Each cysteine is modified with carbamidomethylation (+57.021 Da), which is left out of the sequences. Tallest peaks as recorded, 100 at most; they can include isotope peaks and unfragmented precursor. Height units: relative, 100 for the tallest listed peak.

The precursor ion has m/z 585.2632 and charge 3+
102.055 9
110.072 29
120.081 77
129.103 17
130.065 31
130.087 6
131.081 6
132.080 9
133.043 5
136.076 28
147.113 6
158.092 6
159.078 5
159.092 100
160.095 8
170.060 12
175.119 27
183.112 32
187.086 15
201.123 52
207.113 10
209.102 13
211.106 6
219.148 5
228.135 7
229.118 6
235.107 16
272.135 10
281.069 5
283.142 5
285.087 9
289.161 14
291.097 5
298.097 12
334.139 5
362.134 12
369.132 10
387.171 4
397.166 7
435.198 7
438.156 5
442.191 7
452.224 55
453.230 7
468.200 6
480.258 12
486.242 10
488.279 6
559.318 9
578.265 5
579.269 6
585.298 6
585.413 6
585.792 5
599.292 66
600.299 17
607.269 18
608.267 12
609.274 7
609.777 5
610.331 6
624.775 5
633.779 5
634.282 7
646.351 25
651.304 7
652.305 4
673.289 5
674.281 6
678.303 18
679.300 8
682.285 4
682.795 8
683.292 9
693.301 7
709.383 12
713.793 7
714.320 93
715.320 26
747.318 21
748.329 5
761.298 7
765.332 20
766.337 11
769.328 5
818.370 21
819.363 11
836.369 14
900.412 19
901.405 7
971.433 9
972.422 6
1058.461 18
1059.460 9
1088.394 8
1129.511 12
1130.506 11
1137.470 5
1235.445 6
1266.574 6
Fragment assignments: y1 = 175.119; y2 = 289.161; y3 = 452.224; y4 = 599.292; y5 = 714.320; y6 = 900.412; y7 = 971.433; y8 = 1058.461; y9 = 1129.511; y10 = 1266.574; y10(2+) = 633.779; y11(2+) = 713.793; b2 = 229.118; y1-NH3 = 158.092; y2-NH3 = 272.135; y3-NH3 = 435.198; y6-NH3(2+) = 442.191; y10-H2O(2+) = 624.775; b2-H2O = 211.106; b5-H2O = 607.269; b6-H2O = 678.303; b7-H2O = 765.332; b8-H2O = 836.369; b10-H2O = 1137.470; a1 = 102.055; a2 = 201.123; precursor-H2O(3+) = 579.269; int(AS-CO) = 131.081; int(AS) = 159.078; int(HA) = 209.102; int(CH) = 298.097; int(CHA) = 369.132; int(VCH) = 397.166; int(VCHA) = 468.200; immonium H = 110.072; immonium F = 120.081; immonium C(cam) = 133.043; immonium Y = 136.076; immonium W = 159.092; immonium W isotope = 160.095; y3 isotope = 453.230; y4 isotope = 600.299; y10(2+) isotope = 634.282; b6-H2O isotope = 679.300; y5 isotope = 715.320; b7-H2O isotope = 766.337; y8 isotope = 1059.460; y9 isotope = 1130.506
Suggested sequence: EVVCHASAWDFYNR, 99%
PTMs: only the fixed ones
Protein's organism: Mus musculus
Precursor neutral mass: 1752.768 Da
Stretches of unproven order: E1-V2

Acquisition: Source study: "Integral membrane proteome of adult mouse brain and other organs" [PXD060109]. Derived from Mus musculus. The sample: genotype: wild type; material: kidney; extract: integral membrane fraction (carbonate-extracted); time: adult. For digestion, trypsin was used.